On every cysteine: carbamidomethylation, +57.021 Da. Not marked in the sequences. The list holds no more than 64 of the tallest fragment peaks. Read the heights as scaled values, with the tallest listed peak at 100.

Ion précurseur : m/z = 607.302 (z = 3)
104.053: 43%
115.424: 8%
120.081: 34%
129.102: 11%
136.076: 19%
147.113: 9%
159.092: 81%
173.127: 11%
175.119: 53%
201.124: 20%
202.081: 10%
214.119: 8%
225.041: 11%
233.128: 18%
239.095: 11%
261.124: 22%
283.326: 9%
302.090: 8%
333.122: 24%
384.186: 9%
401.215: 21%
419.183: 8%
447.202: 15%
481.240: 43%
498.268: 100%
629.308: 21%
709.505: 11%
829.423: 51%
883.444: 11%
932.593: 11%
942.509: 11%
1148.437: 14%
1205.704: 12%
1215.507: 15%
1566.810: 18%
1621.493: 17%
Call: NSMVPYWLSLMPPER 0.99
Modified residues: none; Molecular formula: C83H126N20O22S2; Explained intensity: 72%; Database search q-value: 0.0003; Protein: Flagellar protein FlbB (FUT82_14760, A0A0B7GTV2); Residues whose order the peaks leave open: N1-S2, V4-W7, S9-L10, P13-E14
Ions assigned:
104.053 → M immonium
136.076 → Y immonium
159.092 → W immonium
173.127 → LS-CO internal
175.119 → y1
201.124 → LS internal
202.081 → b2
233.128 → PY-CO internal
261.124 → PY internal
333.122 → b3
384.186 → y3-NH3
401.215 → y3
447.202 → PYW internal
481.240 → y4-NH3
498.268 → y4
629.308 → y5
829.423 → y7
942.509 → y8

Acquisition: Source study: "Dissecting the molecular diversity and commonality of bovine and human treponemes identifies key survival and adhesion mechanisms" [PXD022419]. Sample conditions: material: cell pellet. The proteins were cleaved with trypsin. Mass spectrometer: Q Exactive.